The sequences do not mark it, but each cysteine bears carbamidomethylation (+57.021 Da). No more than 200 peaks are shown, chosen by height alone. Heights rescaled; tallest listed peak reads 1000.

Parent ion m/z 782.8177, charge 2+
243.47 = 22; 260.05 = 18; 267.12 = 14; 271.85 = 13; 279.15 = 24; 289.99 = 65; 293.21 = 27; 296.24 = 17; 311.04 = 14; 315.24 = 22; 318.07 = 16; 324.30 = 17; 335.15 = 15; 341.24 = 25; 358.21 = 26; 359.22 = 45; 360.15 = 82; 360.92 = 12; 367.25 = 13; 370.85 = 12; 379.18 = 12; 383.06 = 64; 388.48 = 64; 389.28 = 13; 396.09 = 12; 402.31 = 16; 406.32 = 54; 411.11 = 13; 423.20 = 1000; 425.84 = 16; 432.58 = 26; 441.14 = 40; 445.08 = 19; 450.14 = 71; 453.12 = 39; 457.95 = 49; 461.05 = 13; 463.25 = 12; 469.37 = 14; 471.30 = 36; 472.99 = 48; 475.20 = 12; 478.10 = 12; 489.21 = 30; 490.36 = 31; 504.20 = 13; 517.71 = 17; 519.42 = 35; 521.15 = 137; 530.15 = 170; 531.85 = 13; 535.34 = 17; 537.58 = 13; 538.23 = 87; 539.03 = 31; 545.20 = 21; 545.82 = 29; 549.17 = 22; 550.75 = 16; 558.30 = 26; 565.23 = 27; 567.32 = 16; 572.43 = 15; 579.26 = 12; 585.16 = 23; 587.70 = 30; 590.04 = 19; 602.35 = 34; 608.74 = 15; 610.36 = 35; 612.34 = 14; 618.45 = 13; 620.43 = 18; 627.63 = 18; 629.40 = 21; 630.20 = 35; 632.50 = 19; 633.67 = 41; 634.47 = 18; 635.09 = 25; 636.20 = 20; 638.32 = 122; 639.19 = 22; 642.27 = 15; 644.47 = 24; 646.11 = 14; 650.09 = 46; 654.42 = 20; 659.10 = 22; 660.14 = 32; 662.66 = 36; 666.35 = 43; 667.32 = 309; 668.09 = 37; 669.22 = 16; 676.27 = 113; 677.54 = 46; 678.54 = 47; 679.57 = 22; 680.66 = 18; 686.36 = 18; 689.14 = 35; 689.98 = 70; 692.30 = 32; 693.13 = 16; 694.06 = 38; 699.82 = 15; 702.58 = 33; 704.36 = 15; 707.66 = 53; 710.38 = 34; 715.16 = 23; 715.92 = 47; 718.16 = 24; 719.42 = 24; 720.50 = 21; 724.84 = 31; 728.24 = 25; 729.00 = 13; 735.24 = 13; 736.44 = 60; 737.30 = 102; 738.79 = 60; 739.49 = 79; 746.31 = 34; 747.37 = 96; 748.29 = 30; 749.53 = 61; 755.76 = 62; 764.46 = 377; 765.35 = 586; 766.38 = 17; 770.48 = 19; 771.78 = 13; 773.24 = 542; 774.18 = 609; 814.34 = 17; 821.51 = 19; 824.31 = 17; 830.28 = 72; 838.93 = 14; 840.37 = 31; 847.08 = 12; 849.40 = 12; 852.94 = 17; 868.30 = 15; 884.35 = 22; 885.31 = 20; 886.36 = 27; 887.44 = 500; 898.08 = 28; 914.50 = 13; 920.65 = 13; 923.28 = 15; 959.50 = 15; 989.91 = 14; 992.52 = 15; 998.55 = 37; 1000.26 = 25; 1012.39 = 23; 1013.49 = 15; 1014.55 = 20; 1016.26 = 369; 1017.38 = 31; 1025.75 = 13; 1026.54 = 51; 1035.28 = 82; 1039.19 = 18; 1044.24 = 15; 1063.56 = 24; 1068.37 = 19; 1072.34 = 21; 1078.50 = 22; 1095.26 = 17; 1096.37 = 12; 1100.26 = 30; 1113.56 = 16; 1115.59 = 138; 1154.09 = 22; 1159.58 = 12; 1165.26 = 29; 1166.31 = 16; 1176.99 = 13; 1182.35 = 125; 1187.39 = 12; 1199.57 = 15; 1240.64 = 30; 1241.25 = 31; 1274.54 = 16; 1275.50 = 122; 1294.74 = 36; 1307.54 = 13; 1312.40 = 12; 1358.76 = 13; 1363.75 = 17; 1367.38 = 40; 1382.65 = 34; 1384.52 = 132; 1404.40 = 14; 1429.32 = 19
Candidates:
* CECVEGYHFSDR[+6.0201] | 99%
Formula: C58[13C]6H91N19O23S2
Mass error: +2.0 ppm
Backbone bonds with an ion: 9 of 11
Source protein: Nidogen-1 (Nid1, P10493)
Position in protein: 734-745
Neutral mass: 1563.621 Da
Order not fixed by the main ion series: C1-E2, S10-D11
Fragment assignments: b2 = 289.99, y3 = 383.06, b3 = 450.14, a4 = 521.15, y4 = 530.15, b4 = 549.17, y10²⁺ = 638.32, b5-H2O = 660.14, y5 = 667.32, precursor-H2O²⁺ = 774.18, y6 = 830.28, y7 = 887.44, y8 = 1016.26, b8 = 1035.28, y9 = 1115.59, b9 = 1182.35, y10 = 1275.50, b11 = 1384.52

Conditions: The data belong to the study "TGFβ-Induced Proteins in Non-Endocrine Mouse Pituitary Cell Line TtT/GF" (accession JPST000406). In terms of species, the sample is from Mus musculus. Sample conditions: strain: TtT/GF; material: cultured cells; silac mix: vehicle (light) and SB431542 TGFβ receptor I inhibitor (heavy); fraction: fraction 4. The digest was prepared with trypsin. Data acquired on LTQ Orbitrap. The fragment scans are low resolution (about ±0.5 m/z).